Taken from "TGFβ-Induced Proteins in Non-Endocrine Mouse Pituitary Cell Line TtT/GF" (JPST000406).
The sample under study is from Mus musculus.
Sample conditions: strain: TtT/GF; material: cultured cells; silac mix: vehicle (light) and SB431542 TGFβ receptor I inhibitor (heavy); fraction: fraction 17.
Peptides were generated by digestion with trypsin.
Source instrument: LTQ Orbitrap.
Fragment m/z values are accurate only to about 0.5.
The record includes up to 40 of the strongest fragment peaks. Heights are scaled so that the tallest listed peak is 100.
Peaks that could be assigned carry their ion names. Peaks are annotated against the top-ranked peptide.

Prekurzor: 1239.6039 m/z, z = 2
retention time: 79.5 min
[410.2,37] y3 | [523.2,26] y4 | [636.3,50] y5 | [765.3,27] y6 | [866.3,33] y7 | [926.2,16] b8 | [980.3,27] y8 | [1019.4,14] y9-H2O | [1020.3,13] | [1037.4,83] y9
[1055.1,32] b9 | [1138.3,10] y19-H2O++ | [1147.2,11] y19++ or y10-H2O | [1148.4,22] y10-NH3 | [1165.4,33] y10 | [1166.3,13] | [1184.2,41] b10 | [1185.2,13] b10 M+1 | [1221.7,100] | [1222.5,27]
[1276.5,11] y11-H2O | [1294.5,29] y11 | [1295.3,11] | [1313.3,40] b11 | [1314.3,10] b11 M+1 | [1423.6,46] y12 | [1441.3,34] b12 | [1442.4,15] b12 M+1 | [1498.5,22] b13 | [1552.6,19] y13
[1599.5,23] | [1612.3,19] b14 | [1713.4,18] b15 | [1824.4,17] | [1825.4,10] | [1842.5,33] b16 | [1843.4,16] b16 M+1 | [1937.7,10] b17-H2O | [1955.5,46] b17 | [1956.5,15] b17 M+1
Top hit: IAQLEEELEEEQGNTELINDR(+6.02) [very strong, 99%]
Modifications: a heavy SILAC label on R21; Formula: C96[13C]6H166N28O43; Calculated mass: 2477.1865 Da; Mass error: +2.7 ppm; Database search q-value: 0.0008; Protein: Myosin-9 (Myh9, Q8VDD5); Protein positions: 1731-1751; Organism: Mus musculus; Neutral mass: 2477.193 Da; Residues whose order the peaks leave open: I1-L8, N19-R21